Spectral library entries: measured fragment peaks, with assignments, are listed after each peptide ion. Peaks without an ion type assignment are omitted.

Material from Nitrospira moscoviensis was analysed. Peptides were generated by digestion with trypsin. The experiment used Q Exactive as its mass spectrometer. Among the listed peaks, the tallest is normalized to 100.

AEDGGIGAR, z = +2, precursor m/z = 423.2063
- 84.044;5 (E-H2O immonium)
- 86.096;24 (L/I immonium)
- 102.055;38 (E immonium)
- 112.087;3 (R-NH3 immonium)
- 143.117;12 (internal GI-CO)
- 158.091;5 (y1-NH3)
- 171.112;9 (internal GI)
- 173.091;100 (a2)
- 175.118;15 (y1)
- 201.086;45 (b2)
- 227.066;4 (internal ED-H2O)
- 230.077;5 (internal DGG)
- 245.074;5 (internal ED)
- 246.154;2 (y2)
- 286.149;9 (y3-NH3)
- 303.175;30 (y3)
- 316.113;4 (b3)
- 416.258;7 (y4)
- 473.280;10 (y5)
- 530.301;43 (y6)
- 627.312;3 (y7-H2O)
- 628.304;4 (y7-NH3)
- 645.327;53 (y7)
Confidence: very strong, 99%

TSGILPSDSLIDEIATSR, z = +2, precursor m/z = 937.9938
- 143.118;15 (internal GI-CO)
- 171.077;10 (b2-H2O)
- 171.113;5 (internal GI)
- 175.119;13 (y1)
- 189.087;9 (b2)
- 228.098;34 (b3-H2O)
- 246.109;40 (b3)
- 258.145;12 (internal SGI)
- 300.121;7 (internal PSD)
- 314.171;6 (internal EIA)
- 331.198;52 (a4)
- 341.182;12 (b4-H2O)
- 359.193;33 (b4)
- 434.237;9 (y4)
- 454.269;10 (b5-H2O)
- 500.237;7 (internal PSDSL)
- 547.323;9 (y5)
- 676.364;27 (y6)
- 702.359;6 (y13(2+))
- 791.390;16 (y7)
- 904.476;16 (y8)
- 1104.592;21 (y10)
- 1219.623;6 (y11)
- 1306.650;11 (y12)
- 1385.692;6 (y13-H2O)
- 1386.698;6 (y13-H2O+i)
- 1403.706;100 (y13)
- 1516.783;12 (y14)
Confidence: very strong, 99%

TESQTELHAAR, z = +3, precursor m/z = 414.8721
- 86.097;100 (L/I immonium)
- 101.071;30 (Q immonium)
- 102.055;55 (E immonium)
- 110.071;28 (H immonium)
- 175.118;52 (y1)
- 203.102;87 (a2)
- 227.628;24 (y4(2+))
- 231.096;32 (b2)
- 246.154;16 (y2)
- 317.191;42 (y3)
- 454.248;46 (y4)
- 567.335;36 (y5)
- 696.377;21 (y6)
- 797.422;42 (y7)
Confidence: very strong, 99%